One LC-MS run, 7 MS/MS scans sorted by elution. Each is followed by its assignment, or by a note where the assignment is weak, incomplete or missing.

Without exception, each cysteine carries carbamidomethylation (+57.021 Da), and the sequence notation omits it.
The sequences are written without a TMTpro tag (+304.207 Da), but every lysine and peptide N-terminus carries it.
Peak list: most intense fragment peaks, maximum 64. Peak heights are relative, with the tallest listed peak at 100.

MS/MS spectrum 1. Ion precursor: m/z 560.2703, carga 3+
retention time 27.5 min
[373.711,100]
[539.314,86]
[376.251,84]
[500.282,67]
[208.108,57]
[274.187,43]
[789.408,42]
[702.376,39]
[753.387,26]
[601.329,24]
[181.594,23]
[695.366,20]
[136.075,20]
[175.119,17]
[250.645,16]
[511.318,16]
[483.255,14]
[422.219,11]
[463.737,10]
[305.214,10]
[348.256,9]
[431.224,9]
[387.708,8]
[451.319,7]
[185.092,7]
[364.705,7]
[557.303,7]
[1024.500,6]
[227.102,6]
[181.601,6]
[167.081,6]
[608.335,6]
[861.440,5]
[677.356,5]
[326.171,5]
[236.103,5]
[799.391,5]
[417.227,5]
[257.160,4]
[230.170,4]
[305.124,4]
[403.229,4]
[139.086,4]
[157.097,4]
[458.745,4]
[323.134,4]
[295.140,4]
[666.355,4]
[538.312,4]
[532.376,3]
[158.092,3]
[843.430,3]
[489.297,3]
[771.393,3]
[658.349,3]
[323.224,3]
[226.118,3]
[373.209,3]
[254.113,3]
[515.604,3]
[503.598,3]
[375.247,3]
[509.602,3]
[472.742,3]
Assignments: y1 +R (175.119); y2 +V (274.187); y3 +E (403.229); y4 +P (500.282); y4++ (250.645); y5 +T (601.329); y6 +T (702.376); y7 +S (789.408); b1 +A (376.251); b2 +Y (539.314); y1-NH3 (158.092); y2-NH3 (257.160); y4-NH3 (483.255); y7-H2O (771.393); b3-H2O (608.335); b4-H3PO4 (695.366); a1 (348.256); a2 (511.318); internal-PS-CO (157.097); internal-PS-H2O (167.081); internal-PS (185.092); internal-PE (227.102); internal-PEV (326.171); imm(Y) (136.075); whole tag (305.214)
Best candidate: AYSS[Phospho]PSTTPEVR
Estimated confidence: 0.55
Could also be: AYS[Phospho]SPSTTPEVR - 0.45

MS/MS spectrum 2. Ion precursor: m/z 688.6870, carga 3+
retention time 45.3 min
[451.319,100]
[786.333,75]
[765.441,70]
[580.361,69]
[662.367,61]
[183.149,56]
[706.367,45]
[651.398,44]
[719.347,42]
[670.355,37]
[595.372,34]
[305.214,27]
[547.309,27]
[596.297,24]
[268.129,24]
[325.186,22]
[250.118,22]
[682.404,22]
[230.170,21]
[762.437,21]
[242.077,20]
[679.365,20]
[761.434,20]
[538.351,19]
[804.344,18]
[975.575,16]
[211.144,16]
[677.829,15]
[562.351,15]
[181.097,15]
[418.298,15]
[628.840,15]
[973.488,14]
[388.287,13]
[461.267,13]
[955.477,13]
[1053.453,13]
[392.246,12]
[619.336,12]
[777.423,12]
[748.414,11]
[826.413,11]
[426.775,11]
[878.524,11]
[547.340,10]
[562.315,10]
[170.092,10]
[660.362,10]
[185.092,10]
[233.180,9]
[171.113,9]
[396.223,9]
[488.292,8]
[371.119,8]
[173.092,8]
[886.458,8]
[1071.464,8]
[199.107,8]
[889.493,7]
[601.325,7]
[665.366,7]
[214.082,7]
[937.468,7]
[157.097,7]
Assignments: y1 +K (451.319); y2 +E (580.361); y3 +A (651.398); y4 +N (765.441); y5 +I (878.524); y6 +P (975.575); y6++ (488.292); b1 +S (392.246); b5 (804.344); y2-H2O (562.351); y4-NH3 (748.414); y10-H2O++ (665.366); b2-H3PO4 (461.267); b3-H3PO4 (562.315); b4-H3PO4 (619.336); b5-H3PO4 (706.367); b5-H2O (786.333); b8-H2O (1071.464); internal-SP-CO (157.097); internal-PT-CO (171.113); internal-PT-H2O (181.097); internal-PI-CO (183.149); internal-SP (185.092); internal-PT (199.107); internal-PI (211.144); internal-PIN (325.186); internal-PINA (396.223); whole tag (305.214)
Best candidate: SS[Phospho]TGSPTSPINAEK
Estimated confidence: 0.70
Could also be: SST[Phospho]GSPTSPINAEK - 0.20; SSTGS[Phospho]PTSPINAEK - 0.10

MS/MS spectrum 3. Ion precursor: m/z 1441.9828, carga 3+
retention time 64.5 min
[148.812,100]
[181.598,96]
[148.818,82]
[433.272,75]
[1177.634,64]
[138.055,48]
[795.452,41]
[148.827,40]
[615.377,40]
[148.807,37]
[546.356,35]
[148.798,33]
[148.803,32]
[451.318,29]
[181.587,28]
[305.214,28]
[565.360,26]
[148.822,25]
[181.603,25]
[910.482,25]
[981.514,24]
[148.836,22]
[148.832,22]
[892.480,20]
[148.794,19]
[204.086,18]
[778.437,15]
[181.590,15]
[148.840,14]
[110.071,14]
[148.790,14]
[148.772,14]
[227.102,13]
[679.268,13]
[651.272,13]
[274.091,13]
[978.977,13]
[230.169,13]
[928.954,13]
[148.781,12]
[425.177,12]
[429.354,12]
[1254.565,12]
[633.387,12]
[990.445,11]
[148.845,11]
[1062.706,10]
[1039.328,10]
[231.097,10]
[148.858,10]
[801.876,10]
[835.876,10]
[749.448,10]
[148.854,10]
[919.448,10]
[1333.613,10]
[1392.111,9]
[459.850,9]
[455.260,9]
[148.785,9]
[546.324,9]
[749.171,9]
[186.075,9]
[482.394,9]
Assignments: y1 +K (451.318); y2 +N (565.360); y4 +TE (795.452); y5 +D (910.482); y6 +A (981.514); y8 +PV (1177.634); y15++ (978.977); b1 +Q (433.272); b2 +I (546.356); y14-H2O++ (919.448); b3-H3PO4 (615.377); b4-H3PO4 (778.437); b5-H3PO4 (892.480); b8-H3PO4 (1254.565); internal-PEGEEH (679.268); imm(H) (110.071); whole tag (305.214)
Best candidate: QIS[Phospho]YNCSDLDQSNVTEETPEGEEHPVADTENK
Estimated confidence: 0.90

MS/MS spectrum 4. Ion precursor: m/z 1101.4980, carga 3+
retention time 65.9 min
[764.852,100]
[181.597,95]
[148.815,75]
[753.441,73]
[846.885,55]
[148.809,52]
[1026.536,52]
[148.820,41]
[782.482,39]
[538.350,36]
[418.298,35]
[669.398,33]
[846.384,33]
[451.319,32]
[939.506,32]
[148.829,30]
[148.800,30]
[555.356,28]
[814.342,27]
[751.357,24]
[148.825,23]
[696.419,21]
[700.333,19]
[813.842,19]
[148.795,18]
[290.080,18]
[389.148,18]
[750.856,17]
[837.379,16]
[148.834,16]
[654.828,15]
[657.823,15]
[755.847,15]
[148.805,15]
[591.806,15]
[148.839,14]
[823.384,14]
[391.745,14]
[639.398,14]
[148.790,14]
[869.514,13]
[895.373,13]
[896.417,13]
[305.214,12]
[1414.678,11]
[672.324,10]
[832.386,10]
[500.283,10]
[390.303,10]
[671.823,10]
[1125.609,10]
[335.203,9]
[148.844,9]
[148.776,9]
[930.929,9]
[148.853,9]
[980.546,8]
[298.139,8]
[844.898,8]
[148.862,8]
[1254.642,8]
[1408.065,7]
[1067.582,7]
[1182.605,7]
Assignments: y1 +K (451.319); y2 +S (538.350); y3 +T (639.398); y4 +G (696.419); y5 +G (753.441); y7 +GE (939.506); y8 +S (1026.536); y9 +V (1125.609); y10 +E (1254.642); y11 +C (1414.678); b1 +I (418.298); b2 +H (555.356); b3 +N (669.398); b3++ (335.203); b4 +L (782.482); b4++ (391.745); b5 +S (869.514); b11++ (813.842); b12++ +Y (895.373); b6-H2O (980.546); b7-H3PO4 (1067.582); b8-H3PO4 (1182.605); b8-H3PO4++ (591.806); b9-H3PO4++ (671.823); b10-H3PO4++ (700.333); b11-H3PO4++ (764.852); b12-H3PO4++ (846.384); a1 (390.303); internal-CE (290.080); internal-VCE (389.148); whole tag (305.214); b9-H3PO4++ 13C (672.324); b11++ 13C (814.342); b12-H3PO4++ 13C (846.885)
Best candidate: IHNLSES[Phospho]DCGEYVCEVSGEGGTSK
Estimated confidence: 0.95

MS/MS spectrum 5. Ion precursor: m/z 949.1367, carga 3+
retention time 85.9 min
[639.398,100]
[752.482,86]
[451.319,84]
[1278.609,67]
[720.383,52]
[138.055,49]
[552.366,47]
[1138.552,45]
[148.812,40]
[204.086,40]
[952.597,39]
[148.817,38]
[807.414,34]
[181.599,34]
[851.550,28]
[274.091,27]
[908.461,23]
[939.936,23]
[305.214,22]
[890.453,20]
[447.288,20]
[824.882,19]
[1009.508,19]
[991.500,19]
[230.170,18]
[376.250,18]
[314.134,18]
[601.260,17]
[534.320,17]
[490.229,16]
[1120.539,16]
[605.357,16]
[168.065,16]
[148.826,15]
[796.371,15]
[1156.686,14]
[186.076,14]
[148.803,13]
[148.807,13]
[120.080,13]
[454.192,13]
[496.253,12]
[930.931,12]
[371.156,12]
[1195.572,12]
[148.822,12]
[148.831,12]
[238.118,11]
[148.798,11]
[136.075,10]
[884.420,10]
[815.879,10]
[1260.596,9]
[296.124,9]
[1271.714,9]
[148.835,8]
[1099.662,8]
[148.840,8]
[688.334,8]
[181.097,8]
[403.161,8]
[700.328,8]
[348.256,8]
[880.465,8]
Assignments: y1 +K (451.319); y2 +T (552.366); y3 +S (639.398); y4 +L (752.482); y5 +V (851.550); y6 +T (952.597); y7 +F (1099.662); y8 +G (1156.686); y9 +D (1271.714); b1 +A (376.250); b2 +A (447.288); b3 +S (534.320); b4 +A (605.357); b5 +D (720.383); b6 +S (807.414); b7 +T (908.461); b8 +T (1009.508); b9 +E (1138.552); b10 +G (1195.572); b7-H2O (890.453); b8-H2O (991.500); b9-H2O (1120.539); b11-H3PO4 (1278.609); a1 (348.256); a7 (880.465); internal-PTD-H2O (296.124); internal-PTD (314.134); internal-PTDG (371.156); imm(F) (120.080); whole tag (305.214)
Best candidate: AASADSTTEGT[Phospho]PTDGFTVLSTK
Estimated confidence: 0.95

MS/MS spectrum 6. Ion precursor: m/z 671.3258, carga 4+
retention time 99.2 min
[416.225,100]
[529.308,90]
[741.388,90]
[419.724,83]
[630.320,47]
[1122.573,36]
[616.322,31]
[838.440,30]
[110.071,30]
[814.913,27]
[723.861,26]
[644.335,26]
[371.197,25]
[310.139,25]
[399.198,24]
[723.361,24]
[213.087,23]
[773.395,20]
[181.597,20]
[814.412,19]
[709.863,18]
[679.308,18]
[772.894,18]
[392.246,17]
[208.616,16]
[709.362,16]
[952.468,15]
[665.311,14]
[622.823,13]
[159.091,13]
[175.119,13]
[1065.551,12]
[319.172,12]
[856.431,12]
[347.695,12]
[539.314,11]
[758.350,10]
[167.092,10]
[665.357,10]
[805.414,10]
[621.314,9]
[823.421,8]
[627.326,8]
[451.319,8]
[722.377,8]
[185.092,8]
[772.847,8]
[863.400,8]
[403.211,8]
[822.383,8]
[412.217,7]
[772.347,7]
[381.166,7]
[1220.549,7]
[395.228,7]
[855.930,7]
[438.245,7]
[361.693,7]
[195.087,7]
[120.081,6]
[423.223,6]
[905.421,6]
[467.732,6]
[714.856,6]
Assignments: y1 +R (175.119); y3 +GS (319.172); y4 +P (416.225); y4++ (208.616); y5 +I (529.308); y6 +D (644.335); y7 +P (741.388); y7++ (371.197); y8 +P (838.440); y8++ (419.724); b1 +S (392.246); b2 +F (539.314); b9 (1220.549); b10++ +H (679.308); b11++ +W (772.347); y4-NH3 (399.198); b4-H3PO4 (665.357); b5-H3PO4 (722.377); b6-H3PO4 (823.421); b7-H3PO4 (952.468); b8-H3PO4 (1065.551); b9-H3PO4 (1122.573); b10-H3PO4++ (630.320); b11-H3PO4++ (723.361); b12-H3PO4++ (772.894); b13-H2O++ (863.400); internal-GH-CO (167.092); internal-PD-CO (185.092); internal-GH (195.087); internal-PD (213.087); internal-PPD (310.139); internal-GHW (381.166); internal-PPDI (423.223); imm(H) (110.071); imm(F) (120.081); imm(W) (159.091); b11-H3PO4++ 13C (723.861); b11++ 13C (772.847); b12-H3PO4++ 13C (773.395)
Best candidate: SFGS[Phospho]GTELGHWVTTPPDIPGSR
Estimated confidence: 0.95

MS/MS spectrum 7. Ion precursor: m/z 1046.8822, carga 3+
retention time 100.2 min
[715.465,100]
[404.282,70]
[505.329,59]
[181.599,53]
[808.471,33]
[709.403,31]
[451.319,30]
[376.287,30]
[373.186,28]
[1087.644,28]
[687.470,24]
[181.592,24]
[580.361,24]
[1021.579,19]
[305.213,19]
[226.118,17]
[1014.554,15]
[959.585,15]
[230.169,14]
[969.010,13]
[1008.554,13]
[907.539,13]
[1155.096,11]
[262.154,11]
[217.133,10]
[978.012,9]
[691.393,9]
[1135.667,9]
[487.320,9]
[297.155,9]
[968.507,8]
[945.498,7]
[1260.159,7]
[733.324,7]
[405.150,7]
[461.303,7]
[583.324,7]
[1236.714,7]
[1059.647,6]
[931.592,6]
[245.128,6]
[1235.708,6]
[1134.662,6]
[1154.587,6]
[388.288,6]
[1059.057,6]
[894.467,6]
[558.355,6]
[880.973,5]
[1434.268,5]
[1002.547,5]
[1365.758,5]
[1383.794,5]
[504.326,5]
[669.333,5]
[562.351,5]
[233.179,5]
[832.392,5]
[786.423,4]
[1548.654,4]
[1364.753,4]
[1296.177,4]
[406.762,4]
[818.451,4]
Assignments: y1 +K (451.319); y2 +E (580.361); y3 +E (709.403); y4 +V (808.471); y5 +V (907.539); y6 +N (1021.579); y7 +L (1134.662); y8 +T (1235.708); y9 +E (1364.753); b1 +V (404.282); b2 +T (505.329); b4 +PL (715.465); b6 +PF (959.585); b7 +Q (1087.644); b10 +PQA (1383.794); y2-H2O (562.351); y3-H2O (691.393); b2-H2O (487.320); a1 (376.287); a4 (687.470); a6 (931.592); a7 (1059.647); internal-PF-CO (217.133); internal-QP (226.118); internal-PF (245.128); internal-PQA (297.155); internal-PFQ (373.186); internal-PLPFQ (583.324); internal-PFQPQA (669.333); whole tag (305.213); y8 13C (1236.714); y9 13C (1365.758)
Best candidate: VTPLPFQPQASS[Phospho]HETLNVVEEK
Estimated confidence: 0.55
Could also be: VTPLPFQPQAS[Phospho]SHETLNVVEEK - 0.45

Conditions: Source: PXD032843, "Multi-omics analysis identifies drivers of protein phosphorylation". The specimen is from Mus musculus. Urea lysis, reduction/alkylation, Lys-C/trypsin digestion, TMT16plex (heart, kidney) or TMT11plex (liver) labelling with pooled reference channel, Fe-NTA phosphopeptide enrichment; nanoLC on Orbitrap Eclipse/Lumos, SPS-MS3, FAIMS. Recorded for this sample: strain: Collaborative Cross strains (mixed in multiplex); material: heart; treatment: fasted 6 hours; extract: Fe-NTA phosphopeptide enrichment; multiplexed samples: male and female mice of 58 Collaborative Cross strains plus pooled reference. Peptides were produced with trypsin as the protease. Fragmentation type: HCD.